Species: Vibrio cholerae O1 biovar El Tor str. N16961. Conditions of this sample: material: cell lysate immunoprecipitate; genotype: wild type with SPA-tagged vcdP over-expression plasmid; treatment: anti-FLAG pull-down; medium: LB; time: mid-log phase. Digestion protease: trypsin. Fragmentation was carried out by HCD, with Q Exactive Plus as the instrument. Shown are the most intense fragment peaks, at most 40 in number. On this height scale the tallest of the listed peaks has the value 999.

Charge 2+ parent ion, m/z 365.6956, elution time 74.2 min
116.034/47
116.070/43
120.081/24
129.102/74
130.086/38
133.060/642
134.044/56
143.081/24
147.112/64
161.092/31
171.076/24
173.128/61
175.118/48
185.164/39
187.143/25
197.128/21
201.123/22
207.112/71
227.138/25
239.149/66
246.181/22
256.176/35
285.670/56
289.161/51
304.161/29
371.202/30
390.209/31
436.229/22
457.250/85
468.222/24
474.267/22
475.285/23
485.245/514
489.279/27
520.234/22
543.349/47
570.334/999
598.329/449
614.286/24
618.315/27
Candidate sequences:
1. VRDGGLN, probability 90%
Chemical formula: C29H51N11O11; Calculated mass: 729.3770 Da; Share of listed intensity explained: 73%; Cleavages seen: 4 of 6; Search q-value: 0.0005; From protein: Na(+)-translocating NADH-quinone reductase subunit C (nqrC, P0C6E0); Residues: 251-257; Taxon: Vibrio cholerae
Assignments:
133.06	y1 +N
256.18	b2 +VR
371.20	b3 +D
485.25	b5 +GG
598.33	b6 +L
116.03	y1-NH3
614.29	y6-NH3
239.15	b2-NH3
468.22	b5-NH3
457.25	a5
570.33	a6